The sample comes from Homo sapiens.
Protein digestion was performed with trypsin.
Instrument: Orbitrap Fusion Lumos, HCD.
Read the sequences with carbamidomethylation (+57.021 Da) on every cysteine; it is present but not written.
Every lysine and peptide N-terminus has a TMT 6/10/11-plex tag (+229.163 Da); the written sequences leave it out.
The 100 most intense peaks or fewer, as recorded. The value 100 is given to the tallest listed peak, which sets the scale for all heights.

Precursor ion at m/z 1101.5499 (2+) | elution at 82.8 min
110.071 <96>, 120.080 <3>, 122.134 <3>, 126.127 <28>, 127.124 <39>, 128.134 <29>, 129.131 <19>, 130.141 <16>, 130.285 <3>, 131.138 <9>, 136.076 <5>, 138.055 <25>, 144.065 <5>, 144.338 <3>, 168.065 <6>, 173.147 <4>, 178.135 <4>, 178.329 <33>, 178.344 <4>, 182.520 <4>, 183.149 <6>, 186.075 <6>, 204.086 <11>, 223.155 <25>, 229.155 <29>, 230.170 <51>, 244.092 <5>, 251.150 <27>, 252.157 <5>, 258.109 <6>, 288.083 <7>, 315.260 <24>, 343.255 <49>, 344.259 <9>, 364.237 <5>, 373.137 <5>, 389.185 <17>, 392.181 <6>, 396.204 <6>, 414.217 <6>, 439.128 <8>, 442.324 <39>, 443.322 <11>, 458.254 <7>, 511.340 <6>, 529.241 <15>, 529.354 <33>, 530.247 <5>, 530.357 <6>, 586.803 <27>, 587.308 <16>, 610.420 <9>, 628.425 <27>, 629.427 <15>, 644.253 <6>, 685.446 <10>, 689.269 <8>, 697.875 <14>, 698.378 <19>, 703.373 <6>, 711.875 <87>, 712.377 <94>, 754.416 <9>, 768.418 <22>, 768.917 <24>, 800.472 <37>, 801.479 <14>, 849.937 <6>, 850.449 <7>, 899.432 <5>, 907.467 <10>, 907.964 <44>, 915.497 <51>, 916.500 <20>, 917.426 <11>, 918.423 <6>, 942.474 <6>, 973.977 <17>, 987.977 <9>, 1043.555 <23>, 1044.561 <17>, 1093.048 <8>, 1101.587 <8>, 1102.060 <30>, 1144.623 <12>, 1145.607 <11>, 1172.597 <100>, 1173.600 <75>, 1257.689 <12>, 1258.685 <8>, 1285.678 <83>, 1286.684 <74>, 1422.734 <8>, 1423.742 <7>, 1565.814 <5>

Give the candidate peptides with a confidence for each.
{"IVSVGDDQEIHIYDCPI": "confident, 99%"}

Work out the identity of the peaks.
* 229.16 = y2+
* 389.19 = y3+
* 917.43 = y7+
* 343.26 = b1+
* 442.32 = b2+
* 529.35 = b3+
* 628.43 = b4+
* 685.45 = b5+
* 800.47 = b6+
* 915.50 = b7+
* 1043.56 = b8+
* 1172.60 = b9+
* 1285.68 = b10+
* 1422.73 = b11+
* 711.88 = b11++
* 768.42 = b12++
* 907.47 = b14++
* 511.34 = b3-H2O+
* 610.42 = b4-H2O+
* 315.26 = a1+
* 1257.69 = a10+
* 1093.05 = precursor-NH3++
* 223.16 = int(IH-CO)
* 244.09 = int(DQ)
* 251.15 = int(IH)
* 258.11 = int(QE)
* 288.08 = int(GDD)
* 364.24 = int(IHI)
* 373.14 = int(DQE)
* 392.18 = int(IYD)
* 414.22 = int(HIY)
* 439.13 = int(YDC)
* 529.24 = int(HIYD)
* 110.07 = imm H
* 136.08 = imm Y
* 230.17 = intact tag
* 126.13 = tag reporter
* 127.12 = tag reporter
* 128.13 = tag reporter
* 129.13 = tag reporter
* 130.14 = tag reporter
* 131.14 = tag reporter
* 344.26 = b1+ isotope
* 530.25 = int(HIYD) isotope
* 530.36 = b3+ isotope
* 629.43 = b4+ isotope
* 712.38 = b11++ isotope
* 768.92 = b12++ isotope
* 801.48 = b6+ isotope
* 916.50 = b7+ isotope
* 918.42 = y7+ isotope
* 1044.56 = b8+ isotope
* 1173.60 = b9+ isotope
* 1258.69 = a10+ isotope
* 1286.68 = b10+ isotope
* 1423.74 = b11+ isotope

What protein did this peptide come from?
Superkiller complex protein 8 (SKIC8, Q9GZS3), residues 289 to 305.